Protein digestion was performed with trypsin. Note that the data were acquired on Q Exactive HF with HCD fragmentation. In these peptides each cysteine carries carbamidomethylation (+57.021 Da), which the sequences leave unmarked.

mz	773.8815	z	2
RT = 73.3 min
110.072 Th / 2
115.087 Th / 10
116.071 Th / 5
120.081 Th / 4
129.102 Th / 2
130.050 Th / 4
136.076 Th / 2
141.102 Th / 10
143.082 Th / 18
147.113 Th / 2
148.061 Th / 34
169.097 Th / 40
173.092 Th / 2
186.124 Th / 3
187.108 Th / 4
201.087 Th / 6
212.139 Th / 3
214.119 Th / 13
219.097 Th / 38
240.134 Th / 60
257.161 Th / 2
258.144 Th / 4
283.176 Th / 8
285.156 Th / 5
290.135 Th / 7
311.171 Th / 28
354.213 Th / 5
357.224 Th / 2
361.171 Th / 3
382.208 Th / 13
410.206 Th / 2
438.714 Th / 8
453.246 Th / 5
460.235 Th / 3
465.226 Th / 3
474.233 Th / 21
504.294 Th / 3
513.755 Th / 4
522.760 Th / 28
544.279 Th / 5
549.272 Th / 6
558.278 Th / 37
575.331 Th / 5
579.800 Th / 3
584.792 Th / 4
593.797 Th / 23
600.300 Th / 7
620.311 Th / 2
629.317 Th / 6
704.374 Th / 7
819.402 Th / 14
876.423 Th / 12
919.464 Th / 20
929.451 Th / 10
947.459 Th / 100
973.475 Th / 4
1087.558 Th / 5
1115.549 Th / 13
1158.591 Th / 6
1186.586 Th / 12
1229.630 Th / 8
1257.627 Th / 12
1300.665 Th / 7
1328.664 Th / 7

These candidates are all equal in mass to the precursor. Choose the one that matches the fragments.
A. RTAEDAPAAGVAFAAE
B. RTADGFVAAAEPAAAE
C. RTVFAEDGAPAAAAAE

Option C, RTVFAEDGAPAAAAAE. Matched b and y ions stand at 6 for A, 9 for B and 22 for C.

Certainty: 99%
Peaks accounted for:
m/z 115.09: int(AA-CO)
m/z 120.08: F immonium
m/z 130.05: y1-H2O
m/z 141.10: int(AP-CO)
m/z 143.08: int(AA)
m/z 148.06: y1
m/z 169.10: int(AP)
m/z 201.09: y2-H2O
m/z 214.12: int(AAA)
m/z 219.10: y2
m/z 240.13: int(APA)
m/z 285.16: int(AAAA)
m/z 290.14: y3
m/z 311.17: int(APAA)
m/z 357.22: b3
m/z 361.17: y4
m/z 382.21: int(PAAAA)
m/z 438.71: b8^2
m/z 453.25: int(PAAAAA)
m/z 465.23: b9-H2O^2
m/z 474.23: b9^2
m/z 504.29: b4
m/z 513.76: b10-H2O^2
m/z 522.76: b10^2
m/z 549.27: b11-H2O^2
m/z 558.28: b11^2
m/z 575.33: b5
m/z 584.79: b12-H2O^2
m/z 593.80: b12^2
m/z 600.30: y7
m/z 620.31: b13-H2O^2
m/z 629.32: b13^2
m/z 704.37: b6
m/z 819.40: b7
m/z 876.42: b8
m/z 919.46: a9
m/z 929.45: b9-H2O
m/z 947.46: b9
m/z 1087.56: a11
m/z 1115.55: b11
m/z 1158.59: a12
m/z 1186.59: b12
m/z 1229.63: a13
m/z 1257.63: b13
m/z 1300.67: a14
m/z 1328.66: b14